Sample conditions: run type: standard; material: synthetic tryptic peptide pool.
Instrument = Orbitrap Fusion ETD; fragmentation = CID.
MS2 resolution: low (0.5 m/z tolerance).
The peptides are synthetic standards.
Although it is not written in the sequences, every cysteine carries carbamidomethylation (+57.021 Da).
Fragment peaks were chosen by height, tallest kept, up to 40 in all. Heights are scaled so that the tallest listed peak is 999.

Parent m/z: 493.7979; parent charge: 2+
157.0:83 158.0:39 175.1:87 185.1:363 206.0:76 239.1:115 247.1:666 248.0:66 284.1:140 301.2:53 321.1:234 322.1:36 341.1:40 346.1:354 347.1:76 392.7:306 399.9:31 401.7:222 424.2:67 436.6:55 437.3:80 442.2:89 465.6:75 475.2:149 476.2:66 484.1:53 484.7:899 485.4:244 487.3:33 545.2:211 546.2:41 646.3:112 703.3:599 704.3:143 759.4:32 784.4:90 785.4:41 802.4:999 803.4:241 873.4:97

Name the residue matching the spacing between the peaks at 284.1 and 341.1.
The gap comes to 57.0. The residue that fits is glycine (G), residue mass 57.0.

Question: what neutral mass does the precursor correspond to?
The m/z less the proton mass (1.00728), all multiplied by 2, is 985.581 Da.

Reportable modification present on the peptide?
Negative.

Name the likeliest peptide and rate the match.
IAVGTPSTLK
Est. probability: 0.99

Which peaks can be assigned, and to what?
y5: 545.2
y6: 646.3
y7: 703.3
y8: 802.4
y8^2: 401.7
y9: 873.4
y9^2: 437.3
b2: 185.1
b3: 284.1
b4: 341.1
b5: 442.2
y8-H2O: 784.4
y8-H2O^2: 392.7
b5-H2O: 424.2
a2: 157.0
prec-H2O^2: 484.7
y5 isotope: 546.2
y7 isotope: 704.3
y8 isotope: 803.4

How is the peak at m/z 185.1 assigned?
At m/z 185.1: b2, corresponding to the first 2 residues (IA), charge 1+.

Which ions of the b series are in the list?
b2, b3, b4 and b5.

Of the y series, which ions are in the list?
y5, y6, y7, y8 and y9.